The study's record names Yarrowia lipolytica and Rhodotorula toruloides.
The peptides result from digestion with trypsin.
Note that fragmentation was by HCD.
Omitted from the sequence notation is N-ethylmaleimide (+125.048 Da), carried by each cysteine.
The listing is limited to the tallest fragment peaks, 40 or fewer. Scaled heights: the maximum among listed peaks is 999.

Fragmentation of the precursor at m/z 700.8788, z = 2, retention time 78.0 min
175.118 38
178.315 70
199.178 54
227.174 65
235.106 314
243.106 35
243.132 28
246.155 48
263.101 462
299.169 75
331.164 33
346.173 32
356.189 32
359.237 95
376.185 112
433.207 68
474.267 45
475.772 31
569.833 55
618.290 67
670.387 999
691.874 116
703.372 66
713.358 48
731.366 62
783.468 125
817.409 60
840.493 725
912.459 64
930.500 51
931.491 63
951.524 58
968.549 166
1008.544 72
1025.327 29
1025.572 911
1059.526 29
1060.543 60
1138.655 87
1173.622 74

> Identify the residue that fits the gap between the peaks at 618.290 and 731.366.
The gap is 113.076, which matches leucine or isoleucine (L/I), residue mass 113.084.

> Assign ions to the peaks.
175.118	y1
246.155	y2
359.237	y3
474.267	y4
670.387	y6
783.468	y7
840.493	y8
968.549	y9
1025.572	y10
1138.655	y11
569.833	y11^2+
263.101	b2
376.185	b3
433.207	b4
618.290	b6
731.366	b7
951.524	y9-NH3
475.772	y9-H2O^2+
1008.544	y10-NH3
713.358	b7-H2O
235.106	a2
703.372	a7
691.874	prec-H2O^2+
243.106	internal GQG
299.169	internal IGQ
356.189	internal IGQG

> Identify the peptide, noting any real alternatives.
DFIGQGLPVDIAR (almost certain, 99%)

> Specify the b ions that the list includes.
b2, b3, b4, b6 and b7.

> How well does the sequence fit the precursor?
Compared with the calculated m/z (700.8803), the error amounts to -2.1 ppm.

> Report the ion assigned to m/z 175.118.
The peak at m/z 175.118 is assigned to y1, which represents the last residue (R), charge 1+.